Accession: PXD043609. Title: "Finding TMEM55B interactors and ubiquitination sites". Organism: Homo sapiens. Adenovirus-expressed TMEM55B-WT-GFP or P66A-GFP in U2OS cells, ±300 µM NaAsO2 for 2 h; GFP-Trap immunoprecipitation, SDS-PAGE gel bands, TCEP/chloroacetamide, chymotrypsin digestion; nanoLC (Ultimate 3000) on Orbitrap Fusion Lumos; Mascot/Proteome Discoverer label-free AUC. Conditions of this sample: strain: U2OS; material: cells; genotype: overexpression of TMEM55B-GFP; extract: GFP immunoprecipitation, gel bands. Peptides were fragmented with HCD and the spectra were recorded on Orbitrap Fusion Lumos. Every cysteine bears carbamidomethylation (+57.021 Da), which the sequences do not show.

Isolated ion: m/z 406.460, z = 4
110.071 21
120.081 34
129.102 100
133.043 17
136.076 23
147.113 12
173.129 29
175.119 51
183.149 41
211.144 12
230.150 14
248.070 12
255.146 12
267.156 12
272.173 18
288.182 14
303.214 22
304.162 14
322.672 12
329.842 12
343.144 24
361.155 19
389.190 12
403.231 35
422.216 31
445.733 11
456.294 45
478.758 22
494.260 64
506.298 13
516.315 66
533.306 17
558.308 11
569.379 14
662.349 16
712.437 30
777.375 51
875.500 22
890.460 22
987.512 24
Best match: CSLFKPLDETEKR
Est. probability: 99%
PTMs: only the fixed ones; Chemical formula: C70H115N19O23S; Calculated mass: 1621.8134 Da; From protein: Putative pre-mRNA-splicing factor ATP-dependent RNA helicase DHX32 (DHX32, Q7L7V1); Protein positions: 316-328; Protein's organism: Homo sapiens; Order not shown by the fragments: C1-S2, T10-E11
Peaks accounted for: y8++ 494.26 | y1 175.12 | y6 777.38 | internal PL-CO 183.15 | Imm-F 120.08 | y8 987.51 | b3-H2O 343.14 | y7 890.46 | y2 303.21 | b3 361.16 | a1 133.04 | y4 533.31 | y5 662.35 | y8+++ 329.84 | b2 248.07 | y4++ 267.16 | y5-H2O++ 322.67 | y6++ 389.19 | internal PL 211.14 | y7++ 445.73 | y9++ 558.31